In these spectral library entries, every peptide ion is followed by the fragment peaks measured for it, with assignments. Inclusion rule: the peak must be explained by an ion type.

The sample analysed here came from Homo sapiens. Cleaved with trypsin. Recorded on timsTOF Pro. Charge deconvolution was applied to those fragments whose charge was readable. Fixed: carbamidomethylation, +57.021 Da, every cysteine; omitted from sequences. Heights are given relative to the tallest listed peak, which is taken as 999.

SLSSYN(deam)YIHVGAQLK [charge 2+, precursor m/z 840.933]
• 270.15 [121] = b3-18
• 288.15 [111] = b3
• 376.73 [261] = y7(2+)
• 514.80 [144] = y9(2+)
• 516.31 [999] = y5
• 538.25 [168] = b5
• 615.38 [283] = y6
• 653.27 [133] = b6
• 653.85 [312] = y11(2+)
• 697.36 [108] = y12(2+)
• 752.44 [989] = y7
• 816.33 [134] = b7
• 832.43 [95] = prec-17(2+)
• 865.52 [491] = y8
• 1066.48 [92] = b9
• 1143.62 [374] = y10
• 1480.74 [173] = y13
Probability correct: 98%

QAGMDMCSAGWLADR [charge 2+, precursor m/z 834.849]
• 361.18 [245] = y3
• 474.26 [327] = y4
• 486.16 [279] = b5-17
• 617.21 [269] = b6-17
• 660.34 [221] = y5
• 717.37 [604] = y6
• 777.24 [123] = b7-17
• 825.84 [615] = prec-18(2+)
• 875.44 [632] = y8
• 1035.47 [610] = y9
• 1166.52 [590] = y10
• 1281.55 [218] = y11
• 1469.61 [139] = y13
• 1668.69 [999] = prec
Probability correct: 99%